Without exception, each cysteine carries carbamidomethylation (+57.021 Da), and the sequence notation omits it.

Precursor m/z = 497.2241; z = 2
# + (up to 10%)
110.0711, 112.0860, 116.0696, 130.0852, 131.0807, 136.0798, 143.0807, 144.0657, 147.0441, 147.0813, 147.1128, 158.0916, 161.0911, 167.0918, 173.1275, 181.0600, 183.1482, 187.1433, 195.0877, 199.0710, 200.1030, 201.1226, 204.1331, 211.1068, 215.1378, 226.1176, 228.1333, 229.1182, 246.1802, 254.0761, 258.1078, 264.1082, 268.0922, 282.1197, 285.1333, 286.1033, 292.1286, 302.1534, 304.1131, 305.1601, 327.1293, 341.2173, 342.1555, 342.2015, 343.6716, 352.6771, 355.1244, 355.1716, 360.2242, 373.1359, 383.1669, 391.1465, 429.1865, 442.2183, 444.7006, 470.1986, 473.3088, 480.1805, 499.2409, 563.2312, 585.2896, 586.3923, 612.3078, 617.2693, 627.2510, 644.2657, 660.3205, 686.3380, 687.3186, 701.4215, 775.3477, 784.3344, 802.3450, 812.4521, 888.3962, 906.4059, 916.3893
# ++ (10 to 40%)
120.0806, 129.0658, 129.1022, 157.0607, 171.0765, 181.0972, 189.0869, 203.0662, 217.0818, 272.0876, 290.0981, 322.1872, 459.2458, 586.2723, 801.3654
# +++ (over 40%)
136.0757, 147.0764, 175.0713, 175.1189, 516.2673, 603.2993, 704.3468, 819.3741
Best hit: SSDTSGHFR
Confidence in the match: 0.99
Mods: none
Chemical formula: C40H60N14O16
Theoretical neutral mass: 992.4312 Da
Error: +2.5 ppm
Share of listed intensity explained: 75%
Bonds covered: 8 of 8
Protein: Annexin A6 (ANXA6, P08133)
Location: 490-498
Taxon: Homo sapiens
Marked peaks: y5 at 603.2993, y6 at 704.3468, y7 at 819.3741, y4 at 516.2673, a2 at 147.0764, b2 at 175.0713, y1 at 175.1189, b2-H2O at 157.0607, b3-H2O at 272.0876, y2 at 322.1872, y3 at 459.2458, internal-DT at 217.0818, internal-TS at 189.0869, imm F at 120.0806, b3 at 290.0981, y7-H2O at 801.3654, internal-SD at 203.0662, internal-TS-H2O at 171.0765, y5-NH3 at 586.2723, y8 at 906.4059, internal-SDT-H2O at 286.1033, y7-NH3 at 802.3450, imm H at 110.0711, internal-DT-H2O at 199.0710, internal-SGH at 282.1197, y6-H2O at 686.3380, b4 at 391.1465, b4-H2O at 373.1359, internal-SDT at 304.1131, y5-H2O at 585.2896, y6-NH3 at 687.3186, y2-NH3 at 305.1601, y4-NH3 at 499.2409, internal-GH at 195.0877, y5(2+) at 302.1534, y1-NH3 at 158.0916, y3-NH3 at 442.2183, internal-TSGH at 383.1669, internal-HF at 285.1333, internal-SGHF at 429.1865, internal-GH-CO at 167.0918, internal-TS-CO at 161.0911, internal-GHF at 342.1555, y6-H2O(2+) at 343.6716, imm R-NH3 at 112.0860, y6(2+) at 352.6771, y8-H2O(2+) at 444.7006, y8-H2O at 888.3962, internal-SGH-H2O at 264.1082

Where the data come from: The sample is from Homo sapiens. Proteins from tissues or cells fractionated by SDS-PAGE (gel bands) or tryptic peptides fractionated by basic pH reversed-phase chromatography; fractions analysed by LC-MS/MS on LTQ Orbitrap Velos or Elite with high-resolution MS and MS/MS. Fragmented by HCD.